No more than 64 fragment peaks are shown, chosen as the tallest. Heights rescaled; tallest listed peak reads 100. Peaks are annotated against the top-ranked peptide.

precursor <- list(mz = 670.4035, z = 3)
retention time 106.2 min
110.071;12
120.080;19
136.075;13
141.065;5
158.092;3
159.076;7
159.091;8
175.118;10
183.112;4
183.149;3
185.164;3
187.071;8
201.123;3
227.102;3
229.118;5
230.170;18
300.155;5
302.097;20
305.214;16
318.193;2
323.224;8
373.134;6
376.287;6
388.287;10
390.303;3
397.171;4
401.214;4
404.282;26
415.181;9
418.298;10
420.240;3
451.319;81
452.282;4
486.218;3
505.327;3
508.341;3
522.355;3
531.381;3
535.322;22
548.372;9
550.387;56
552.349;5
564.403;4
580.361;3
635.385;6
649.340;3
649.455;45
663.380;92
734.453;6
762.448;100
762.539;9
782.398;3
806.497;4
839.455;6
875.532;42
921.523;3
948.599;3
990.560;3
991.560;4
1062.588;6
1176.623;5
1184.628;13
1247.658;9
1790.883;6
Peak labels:
m/z 451.319: y1 +K[+304.2071]
m/z 550.387: y2 +V
m/z 649.455: y3 +V
m/z 762.539: y4 +I
m/z 948.599: y6 +DA
m/z 404.282: b1 +[+304.2071]-V
m/z 535.322: b2 +M
m/z 663.380: b3 +Q
m/z 762.448: b4 +V
m/z 875.532: b5 +L
m/z 990.560: b6 +N[+0.9840]
m/z 1176.623: b8 +AD
m/z 1247.658: b9 +A
m/z 376.287: a1
m/z 635.385: a3
m/z 734.453: a4
m/z 159.076: internal N[+0.9840]A-CO
m/z 187.071: internal N[+0.9840]A
m/z 201.123: internal LN[+0.9840]-CO
m/z 229.118: internal LN[+0.9840]
m/z 300.155: internal LN[+0.9840]A
m/z 302.097: internal N[+0.9840]AD
m/z 373.134: internal N[+0.9840]ADA
m/z 415.181: internal LN[+0.9840]AD
m/z 305.214: tag ion
m/z 991.560: b6 M+1
Leading candidate: [+304.2071]-VMQVLN[+0.9840]ADAIVVK[+304.2071]
Estimated probability: 99%
Calculated monoisotopic mass: 2008.1888 Da; Precursor mass error: -0.1 ppm; Backbone bonds with an ion: 12 of 12; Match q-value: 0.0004; Taxon: Mus musculus; Measured neutral mass: 2008.189 Da; Residues the ladder does not order: none

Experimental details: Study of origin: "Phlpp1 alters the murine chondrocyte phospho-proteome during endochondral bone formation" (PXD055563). The sample originates from Mus musculus. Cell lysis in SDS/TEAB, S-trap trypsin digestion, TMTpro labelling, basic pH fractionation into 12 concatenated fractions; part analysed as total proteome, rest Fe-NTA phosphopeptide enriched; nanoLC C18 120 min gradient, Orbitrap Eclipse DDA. Sample conditions: material: chondrocytes; extract: total protein (unenriched); fraction: 09. Enzyme: trypsin.